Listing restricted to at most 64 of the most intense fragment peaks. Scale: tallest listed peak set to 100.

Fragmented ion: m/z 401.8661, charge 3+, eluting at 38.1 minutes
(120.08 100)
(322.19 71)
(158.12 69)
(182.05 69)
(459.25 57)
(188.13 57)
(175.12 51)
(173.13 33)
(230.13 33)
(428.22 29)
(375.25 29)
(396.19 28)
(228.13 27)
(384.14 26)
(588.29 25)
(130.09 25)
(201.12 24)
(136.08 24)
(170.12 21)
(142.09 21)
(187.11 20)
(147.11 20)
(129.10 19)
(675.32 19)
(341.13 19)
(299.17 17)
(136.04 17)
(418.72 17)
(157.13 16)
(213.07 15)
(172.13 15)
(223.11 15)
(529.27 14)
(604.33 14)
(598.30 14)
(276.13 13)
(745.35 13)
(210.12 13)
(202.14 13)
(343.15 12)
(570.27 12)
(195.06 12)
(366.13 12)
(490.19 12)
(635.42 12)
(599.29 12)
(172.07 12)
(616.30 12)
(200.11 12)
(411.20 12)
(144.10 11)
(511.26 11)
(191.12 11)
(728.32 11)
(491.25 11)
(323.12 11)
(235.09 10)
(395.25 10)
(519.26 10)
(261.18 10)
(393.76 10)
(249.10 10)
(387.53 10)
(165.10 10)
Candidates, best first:
1. [Carbamyl]-RVETSEHFR | very strong
Modifications: carbamylation on the N-terminus
Molecular formula: C50H78N18O17
Monoisotopic mass: 1202.5792 Da
Precursor mass error: -2.3 ppm
Backbone bonds with an ion: 7 of 8
Protein match: Lamina-associated polypeptide 2, isoforms beta/gamma (TMPO, P42167)
Residues: 261-269
Species: Homo sapiens
Observed mass: 1202.576 Da
Order taken from the database: V2-E3
Ion assignments:
* 175.12 = y1 +R
* 322.19 = y2 +F
* 459.25 = y3 +H
* 230.13 = y3^2
* 588.29 = y4 +E
* 675.32 = y5 +S
* 200.11 = b1 +[Carbamyl]-R
* 428.22 = b3 +VE
* 529.27 = b4 +T
* 616.30 = b5 +S
* 745.35 = b6 +E
* 411.20 = b3-NH3
* 511.26 = b4-H2O
* 598.30 = b5-H2O
* 728.32 = b6-NH3
* 396.19 = parent-NH3^3
* 120.08 = imm(F)

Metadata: Species: Homo sapiens. The sample: run type: fraction series; strain: HEK293; material: cells; dose: 250 µg peptide; fraction: 04. Digested with trypsin. The method of fragmentation was HCD.